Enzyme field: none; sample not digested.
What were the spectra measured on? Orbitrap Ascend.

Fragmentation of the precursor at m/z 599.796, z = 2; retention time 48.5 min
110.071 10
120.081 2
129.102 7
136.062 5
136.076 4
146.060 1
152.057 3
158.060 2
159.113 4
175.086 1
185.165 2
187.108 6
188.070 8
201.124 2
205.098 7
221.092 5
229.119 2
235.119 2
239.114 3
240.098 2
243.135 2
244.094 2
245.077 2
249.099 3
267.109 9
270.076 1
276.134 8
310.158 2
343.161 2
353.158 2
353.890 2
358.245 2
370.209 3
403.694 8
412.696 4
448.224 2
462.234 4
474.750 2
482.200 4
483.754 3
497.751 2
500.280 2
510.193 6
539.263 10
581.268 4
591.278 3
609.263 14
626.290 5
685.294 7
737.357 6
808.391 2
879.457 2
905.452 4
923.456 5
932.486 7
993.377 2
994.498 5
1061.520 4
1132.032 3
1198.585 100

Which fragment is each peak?
* 205.10 = y1
* 276.13 = y2
* 462.23 = y4
* 932.49 = y8
* 1061.52 = y9
* 267.11 = b2
* 510.19 = b4
* 609.26 = b5
* 737.36 = b6
* 412.70 = b7 2+
* 923.46 = b8
* 994.50 = b9
* 497.75 = b9 2+
* 249.10 = b2-H2O
* 403.69 = b7-H2O 2+
* 905.45 = b8-H2O
* 239.11 = a2
* 353.16 = a3
* 482.20 = a4
* 581.27 = a5
* 591.28 = p-NH3 2+
* 1198.59 = p
* 343.16 = int. NEV
* 110.07 = imm. H

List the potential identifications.
HENEVKSVAW, 0.99